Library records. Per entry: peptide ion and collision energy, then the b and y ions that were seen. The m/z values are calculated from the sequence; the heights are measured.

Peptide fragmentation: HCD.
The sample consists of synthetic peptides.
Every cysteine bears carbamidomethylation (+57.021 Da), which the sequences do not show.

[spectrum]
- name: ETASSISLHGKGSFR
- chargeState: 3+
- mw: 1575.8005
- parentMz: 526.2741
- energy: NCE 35
ProductMz, I, annotation
175.119, 0.12, y1
231.098, 0.11, b2
302.135, 0.01, b3
322.187, 0.02, y2
326.182, 0.03, y6++
394.712, 0.82, y7++
409.219, 0.04, y3
451.254, 0.18, y8++
466.241, 0.28, y4
494.770, 0.99, y9++
551.312, 0.56, y10++
594.336, 0.14, y5
594.828, 0.86, y11++
638.344, 1.00, y12++
651.357, 0.87, y6
673.862, 0.54, y13++
724.386, 0.07, y14++
788.416, 0.56, y7
901.500, 0.12, y8
988.532, 0.27, y9
1101.616, 0.03, y10
1188.648, 0.01, y11

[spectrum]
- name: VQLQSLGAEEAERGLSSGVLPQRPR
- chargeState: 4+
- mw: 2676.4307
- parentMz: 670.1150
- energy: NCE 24
ProductMz, I, annotation
175.119, 0.01, y1
228.134, 0.07, b2
327.196, 0.01, y5++
341.218, 0.04, b3
469.277, 0.01, b4
541.641, 0.01, y15+++
548.815, 0.01, y10++
556.309, 0.01, b5
584.655, 0.02, y16+++
627.669, 0.01, y17+++
651.348, 0.04, y18+++
670.356, 1.00, y19+++
708.050, 0.10, y20+++
726.414, 0.01, b7
737.061, 0.30, y21+++
779.747, 0.15, y22+++
817.442, 0.27, y23+++

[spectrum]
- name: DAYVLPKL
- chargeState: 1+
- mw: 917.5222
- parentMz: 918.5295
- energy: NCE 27
ProductMz, I, annotation
187.071, 0.01, b2
260.197, 0.08, y2
350.135, 0.44, b3
357.250, 1.00, y3
449.203, 0.53, b4
470.334, 0.24, y4
562.287, 0.14, b5
569.402, 0.05, y5
659.340, 0.02, b6
732.465, 0.03, y6
787.435, 0.02, b7
803.503, 0.03, y7

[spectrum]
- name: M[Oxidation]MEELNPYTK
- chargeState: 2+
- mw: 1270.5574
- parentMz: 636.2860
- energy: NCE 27
ProductMz, I, annotation
147.113, 0.12, y1
248.160, 0.21, y2
279.083, 0.48, b2
408.126, 0.30, b3
411.224, 0.05, y3
508.277, 0.77, y4
537.168, 0.19, b4
562.768, 0.01, y9++
622.320, 0.40, y5
650.252, 0.07, b5
735.404, 0.38, y6
764.295, 0.12, b6
864.446, 0.67, y7
993.489, 1.00, y8
1124.529, 0.21, y9

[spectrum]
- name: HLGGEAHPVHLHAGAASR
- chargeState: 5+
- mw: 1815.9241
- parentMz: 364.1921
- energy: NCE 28
ProductMz, I, annotation
167.098, 0.04, y3++
175.119, 0.29, y1
202.616, 0.02, y4++
251.150, 0.56, b2
262.151, 1.00, y2
308.172, 0.06, b3
333.188, 0.82, y3
335.175, 0.12, y7++
345.842, 0.01, b10+++
351.670, 0.26, b7++
365.193, 0.16, b4
372.540, 0.06, y11+++
391.717, 0.06, y8++
400.196, 0.03, b8++
404.225, 0.24, y4
418.227, 0.04, y12+++
429.223, 0.35, b12+++
449.730, 0.12, b9++
452.902, 0.10, b13+++
460.246, 0.15, y9++
461.247, 0.38, y5
471.909, 0.30, b14+++
494.236, 0.18, b5
495.588, 0.02, b15+++
509.781, 0.05, y10++
518.260, 0.51, b10++
519.267, 0.12, b16+++
522.934, 0.03, y16+++
532.284, 0.26, y6
558.307, 0.19, y11++
565.273, 0.30, b6
574.802, 0.33, b11++
643.331, 0.08, b12++
669.343, 0.15, y7
702.332, 0.19, b7
782.427, 0.06, y8
898.453, 0.15, b9
919.486, 0.01, y9

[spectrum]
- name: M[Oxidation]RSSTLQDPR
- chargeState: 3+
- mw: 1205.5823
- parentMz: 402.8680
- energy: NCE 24
ProductMz, I, annotation
136.589, 0.01, y2++
175.119, 0.04, y1
194.103, 0.01, y3++
196.092, 0.01, b3++
239.608, 0.01, b4++
258.132, 0.03, y4++
272.172, 1.00, y2
290.131, 0.01, b5++
304.144, 0.01, b2
346.673, 0.01, b6++
387.199, 0.06, y3
391.176, 0.03, b3
410.703, 0.01, b7++
468.216, 0.01, b8++
478.208, 0.05, b4
515.257, 0.37, y4
579.255, 0.49, b5
628.341, 0.07, y5
692.340, 0.12, b6
729.389, 0.01, y6
820.398, 0.01, b7

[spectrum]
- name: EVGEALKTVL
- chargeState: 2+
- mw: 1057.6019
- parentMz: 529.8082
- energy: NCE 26
ProductMz, I, annotation
132.102, 0.56, y1
229.118, 0.40, b2
231.170, 0.11, y2
286.140, 0.06, b3
322.721, 0.01, y6++
332.218, 0.02, y3
414.727, 0.03, b8++
415.182, 0.05, b4
415.753, 0.03, y8++
460.313, 0.30, y4
464.261, 0.03, b9++
465.287, 0.02, y9++
486.219, 0.04, b5
573.397, 0.30, y5
599.304, 0.06, b6
644.434, 0.54, y6
727.398, 0.04, b7
773.477, 0.08, y7
828.446, 0.26, b8
830.498, 1.00, y8
927.515, 0.17, b9
929.567, 0.02, y9

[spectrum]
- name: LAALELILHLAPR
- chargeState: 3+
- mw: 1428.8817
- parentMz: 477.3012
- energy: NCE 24
ProductMz, I, annotation
175.119, 0.01, y1
185.128, 0.32, b2
256.166, 0.10, b3
272.172, 0.05, y2
297.180, 0.02, y5++
343.209, 0.07, y3
353.722, 0.02, y6++
369.250, 0.01, b4
410.264, 0.03, y7++
456.293, 0.06, y4
466.806, 0.09, y8++
487.805, 0.01, b9++
498.292, 0.02, b5
531.327, 0.24, y9++
587.869, 0.26, y10++
593.352, 0.13, y5
611.376, 0.02, b6
623.388, 1.00, y11++
658.906, 0.45, y12++
706.436, 0.11, y6
724.460, 0.01, b7
819.520, 0.05, y7
932.604, 0.03, y8
974.603, 0.02, b9
1061.647, 0.02, y9

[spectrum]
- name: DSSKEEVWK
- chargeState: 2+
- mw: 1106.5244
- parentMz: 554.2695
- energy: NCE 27
ProductMz, I, annotation
147.113, 0.65, y1
203.066, 0.14, b2
333.192, 0.58, y2
409.724, 0.11, y6++
418.193, 0.05, b4
432.261, 0.17, y3
453.240, 0.47, y7++
481.217, 0.03, b8++
496.756, 1.00, y8++
547.236, 0.10, b5
561.303, 0.12, y4
676.278, 0.30, b6
690.346, 0.42, y5
775.347, 0.64, b7
818.441, 0.19, y6
905.473, 0.25, y7
961.426, 0.33, b8

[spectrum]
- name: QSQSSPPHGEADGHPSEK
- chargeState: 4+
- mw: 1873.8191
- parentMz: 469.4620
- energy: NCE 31
ProductMz, I, annotation
147.113, 0.11, y1
216.098, 0.14, b2
230.624, 0.09, y4++
327.664, 0.29, y6++
363.187, 0.04, y3
388.507, 0.08, y11+++
420.696, 0.06, y8++
420.858, 0.12, y12+++
453.209, 1.00, y13+++
460.240, 0.60, y4
482.220, 0.25, y14+++
511.231, 0.07, y15+++
513.728, 0.15, y10++
576.912, 0.07, b17+++
582.257, 0.29, y11++
630.784, 0.38, y12++
654.321, 0.05, y6
679.310, 0.38, y13++
722.826, 0.08, y14++
766.342, 0.07, y15++
769.348, 0.05, y7
840.385, 0.04, y8
1026.449, 0.06, y10

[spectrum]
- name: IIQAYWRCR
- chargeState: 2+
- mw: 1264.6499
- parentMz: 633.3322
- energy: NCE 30
ProductMz, I, annotation
175.119, 0.89, y1
227.175, 0.73, b2
335.150, 0.38, y2
355.234, 0.71, b3
426.271, 0.41, b4
520.248, 1.00, y7++
576.790, 0.83, y8++
589.334, 0.14, b5
840.393, 0.16, y5
911.430, 0.42, y6
931.515, 0.21, b7
1039.489, 0.42, y7
1091.546, 0.43, b8

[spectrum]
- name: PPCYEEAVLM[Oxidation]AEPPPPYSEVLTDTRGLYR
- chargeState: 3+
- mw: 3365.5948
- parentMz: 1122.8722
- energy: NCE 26
ProductMz, I, annotation
175.119, 0.06, y1
355.143, 0.03, b3
383.222, 0.32, y6++
547.801, 0.03, y9++
597.336, 0.04, y10++
647.249, 0.06, b5
705.373, 0.02, y12++
765.437, 0.04, y6
776.292, 0.06, b6
786.904, 0.02, y13++
847.329, 0.06, b7
883.957, 0.06, y15++
932.484, 0.08, y16++
946.398, 0.12, b8
981.010, 1.00, y17++
981.511, 0.90, y8
1045.531, 0.10, y18++
1059.482, 0.10, b9
1081.050, 0.14, y19++
1154.568, 0.10, y20++
1206.517, 0.02, b10
1211.110, 0.10, y21++
1260.644, 0.04, y22++
1296.162, 0.04, y23++
1360.684, 0.02, y24++
1406.597, 0.20, b12